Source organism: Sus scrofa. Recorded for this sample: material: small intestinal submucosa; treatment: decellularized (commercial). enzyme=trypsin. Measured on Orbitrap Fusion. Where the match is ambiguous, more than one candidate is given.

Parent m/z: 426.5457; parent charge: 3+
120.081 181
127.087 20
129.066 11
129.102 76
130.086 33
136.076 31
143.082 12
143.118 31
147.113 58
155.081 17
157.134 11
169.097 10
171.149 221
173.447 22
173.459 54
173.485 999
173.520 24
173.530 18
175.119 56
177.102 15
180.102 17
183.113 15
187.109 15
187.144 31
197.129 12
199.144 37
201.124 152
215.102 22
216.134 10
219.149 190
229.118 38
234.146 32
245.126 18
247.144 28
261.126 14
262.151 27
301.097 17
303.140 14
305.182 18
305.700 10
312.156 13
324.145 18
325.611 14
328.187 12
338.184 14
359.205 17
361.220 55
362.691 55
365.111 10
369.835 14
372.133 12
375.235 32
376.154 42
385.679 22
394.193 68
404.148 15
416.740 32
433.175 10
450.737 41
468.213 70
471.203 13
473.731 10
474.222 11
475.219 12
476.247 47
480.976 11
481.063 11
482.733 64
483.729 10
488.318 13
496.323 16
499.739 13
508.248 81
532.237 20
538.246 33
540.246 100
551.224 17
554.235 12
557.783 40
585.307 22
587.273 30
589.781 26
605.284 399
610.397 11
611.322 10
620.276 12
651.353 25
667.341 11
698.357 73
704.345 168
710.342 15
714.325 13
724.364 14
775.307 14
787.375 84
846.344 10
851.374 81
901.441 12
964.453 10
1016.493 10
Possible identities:
1. VVDLM(ox)VHM(diox)ASK (strong)
Mods: oxidation on M5 and dioxidation on M8
Theoretical neutral mass: 1276.6155 Da
Precursor error: -0.2 ppm
Bonds covered: 10 of 10
Precursor neutral mass: 1276.615 Da
Order not shown by the fragments: none
Ion assignments: 129.102 is y1-H2O | 130.086 is y1-NH3 | 147.113 is y1 | 171.149 is a2 | 199.144 is b2 | 216.134 is y2-H2O | 234.146 is y2 | 303.140 is y5++ | 305.182 is y3 | 328.187 is internal VDL | 372.133 is internal HM(diox)A | 376.154 is internal DLM(ox) | 450.737 is y8-CH4SO++ | 468.213 is y4 | 471.203 is internal VHM(diox)A | 473.731 is y8-H2O++ | 474.222 is y8-NH3++ | 482.733 is y8++ | 508.248 is y9-CH4SO++ | 540.246 is y9++ | 557.783 is y10-CH4SO++ | 589.781 is y10++ | 704.345 is y6 | 787.375 is y7-CH4SO | 851.374 is y7 | 964.453 is y8